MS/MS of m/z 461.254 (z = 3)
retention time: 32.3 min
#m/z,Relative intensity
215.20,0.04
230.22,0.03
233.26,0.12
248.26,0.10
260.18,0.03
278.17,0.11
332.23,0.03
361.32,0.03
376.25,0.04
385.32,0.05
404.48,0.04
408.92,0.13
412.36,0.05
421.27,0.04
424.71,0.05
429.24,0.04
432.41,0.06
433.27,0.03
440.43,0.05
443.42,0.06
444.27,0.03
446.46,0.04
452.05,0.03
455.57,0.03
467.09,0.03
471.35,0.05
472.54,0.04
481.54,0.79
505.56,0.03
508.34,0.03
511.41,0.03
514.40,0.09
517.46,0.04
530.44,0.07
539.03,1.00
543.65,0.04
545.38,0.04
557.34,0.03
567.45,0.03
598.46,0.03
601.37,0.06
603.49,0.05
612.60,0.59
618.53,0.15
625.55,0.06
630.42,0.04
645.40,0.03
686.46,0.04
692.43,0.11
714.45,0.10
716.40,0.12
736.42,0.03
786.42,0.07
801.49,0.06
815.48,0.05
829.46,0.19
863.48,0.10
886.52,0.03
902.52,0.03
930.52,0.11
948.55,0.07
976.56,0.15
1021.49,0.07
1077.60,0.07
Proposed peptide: [+57.0215]-TFDLRPYALTK (0.80)
Measured neutral mass: 1380.740 Da
Identified fragments: 230.22 -> y2-H2O+; 248.26 -> y2+; 278.17 -> a2+; 361.32 -> y3+; 408.92 -> y10+++; 421.27 -> b3+; 432.41 -> y4+; 481.54 -> y8++; 511.41 -> b8++; 539.03 -> y9++; 612.60 -> y10++; 618.53 -> b10++; 692.43 -> y6+; 1021.49 -> b8+

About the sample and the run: Digestion of the proteins employed trypsin. Tandem mass spectra were obtained on Orbitrap Fusion Lumos. Expect fragment mass errors of up to 0.5 m/z.